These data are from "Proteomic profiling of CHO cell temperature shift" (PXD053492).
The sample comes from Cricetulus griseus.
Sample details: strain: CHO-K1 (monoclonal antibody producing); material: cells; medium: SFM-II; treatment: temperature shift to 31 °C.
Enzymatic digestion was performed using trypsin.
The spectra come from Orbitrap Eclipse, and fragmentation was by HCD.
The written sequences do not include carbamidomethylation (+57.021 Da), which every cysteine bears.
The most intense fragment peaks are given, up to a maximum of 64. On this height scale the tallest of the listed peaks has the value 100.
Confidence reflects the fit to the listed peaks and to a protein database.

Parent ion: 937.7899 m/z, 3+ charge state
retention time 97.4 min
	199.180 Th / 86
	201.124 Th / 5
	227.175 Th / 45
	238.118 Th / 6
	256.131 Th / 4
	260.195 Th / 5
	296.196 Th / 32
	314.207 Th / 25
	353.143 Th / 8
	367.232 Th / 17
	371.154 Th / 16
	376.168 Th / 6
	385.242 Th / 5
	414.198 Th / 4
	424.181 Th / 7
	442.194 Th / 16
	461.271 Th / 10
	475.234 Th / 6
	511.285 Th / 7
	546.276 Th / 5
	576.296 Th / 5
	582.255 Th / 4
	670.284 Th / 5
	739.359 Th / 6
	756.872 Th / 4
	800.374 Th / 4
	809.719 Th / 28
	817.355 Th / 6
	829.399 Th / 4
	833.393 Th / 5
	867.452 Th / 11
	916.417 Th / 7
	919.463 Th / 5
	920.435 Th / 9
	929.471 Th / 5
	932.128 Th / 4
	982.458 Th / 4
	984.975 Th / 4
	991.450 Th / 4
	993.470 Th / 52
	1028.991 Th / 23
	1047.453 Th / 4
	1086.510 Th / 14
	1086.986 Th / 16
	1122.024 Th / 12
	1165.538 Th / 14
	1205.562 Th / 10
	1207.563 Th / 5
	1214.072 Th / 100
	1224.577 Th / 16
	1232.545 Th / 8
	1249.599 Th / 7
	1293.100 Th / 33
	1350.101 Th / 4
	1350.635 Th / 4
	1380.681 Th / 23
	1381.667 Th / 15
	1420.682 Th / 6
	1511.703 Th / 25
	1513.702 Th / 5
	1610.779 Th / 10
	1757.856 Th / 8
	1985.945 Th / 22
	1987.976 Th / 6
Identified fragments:
a2: 199.180
internal-IS: 201.124
b2: 227.175
y2: 260.195
b3-H2O: 296.196
b3: 314.207
b4-H2O: 367.232
internal-PSAD: 371.154
internal-PMF: 376.168
b4: 385.242
internal-PSADA: 442.194
y4: 461.271
internal-PMFV: 475.234
y5: 576.296
y6: 739.359
y23+++: 833.393
y7: 867.452
prec-NH3+++: 932.128
y17++: 993.470
y18++: 1028.991
y19++: 1086.510
y20++: 1122.024
y21++: 1165.538
y22-NH3++: 1205.562
y10-NH3: 1207.563
y22++: 1214.072
y10: 1224.577
y23++: 1249.599
y24++: 1293.100
y12: 1380.681
y13: 1511.703
y14: 1610.779
y15: 1757.856
y17: 1985.945
Likeliest peptide: IISAPSADAPMFVMGVNQDKYDNSLK
Assignment confidence: 99%
PTMs: none
Formula: C123H195N31O40S2
Precursor mass error: -5.0 ppm
Bond coverage: 18 of 25
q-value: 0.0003
Observed mass: 2810.348 Da
Order not fixed by the main ion series: P10-M11, G15-V16, N17-D19, N23-S24, L25-K26